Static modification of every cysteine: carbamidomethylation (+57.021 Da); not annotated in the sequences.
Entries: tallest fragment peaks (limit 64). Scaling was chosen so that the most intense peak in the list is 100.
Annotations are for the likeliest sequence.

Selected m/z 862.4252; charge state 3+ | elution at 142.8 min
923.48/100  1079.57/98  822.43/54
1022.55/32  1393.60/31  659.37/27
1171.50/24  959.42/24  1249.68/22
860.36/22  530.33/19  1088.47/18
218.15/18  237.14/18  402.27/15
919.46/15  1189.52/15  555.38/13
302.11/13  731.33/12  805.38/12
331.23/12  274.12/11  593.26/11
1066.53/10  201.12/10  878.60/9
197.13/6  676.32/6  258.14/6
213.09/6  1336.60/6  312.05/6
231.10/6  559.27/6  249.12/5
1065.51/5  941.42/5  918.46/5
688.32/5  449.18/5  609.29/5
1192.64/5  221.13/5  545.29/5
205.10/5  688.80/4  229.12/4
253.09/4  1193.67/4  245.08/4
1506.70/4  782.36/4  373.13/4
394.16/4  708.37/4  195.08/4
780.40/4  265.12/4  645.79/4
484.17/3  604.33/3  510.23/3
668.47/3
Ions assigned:
y2: 218.15
y3: 331.23
y4: 402.27
y5: 530.33
y6: 659.37
y7: 822.43
y8: 923.48
y9: 1022.55
y10: 1079.57
y11: 1192.64
y12: 1249.68
b5: 559.27
b7: 731.33
b8: 860.36
b9: 959.42
b10: 1088.47
b11: 1189.52
b12: 1336.60
b13: 1393.60
b14: 1506.70
b15++: 782.36
y2-NH3: 201.12
y17-NH3++: 919.46
b9-H2O: 941.42
b11-H2O: 1171.50
b13-NH3++: 688.80
int FG: 205.10
int TE-H2O: 213.09
int TF-CO: 221.13
int EV: 229.12
int TE: 231.10
int DE: 245.08
int TF: 249.12
int GVT: 258.14
int TY: 265.12
int TYE: 394.16
Putative peptide: KTEEAGDEVETFGLGVTYEQALAK (almost certain, 99%)
Theoretical neutral mass: 2584.2544 Da
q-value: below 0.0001
Observed mass: 2584.254 Da
Residues the ladder does not order: K1-A5, G6-D7, A23-K24

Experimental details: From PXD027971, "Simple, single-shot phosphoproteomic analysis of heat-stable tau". Organisms in this study: Macaca mulatta and Rattus norvegicus. Sample details: material: dorsolateral prefrontal cortex; time: 28.6 years of age; age group: aged; extract: heat-stable fraction, total lysate (unenriched). Cleavage enzyme: trypsin. The measurements were made on Q Exactive.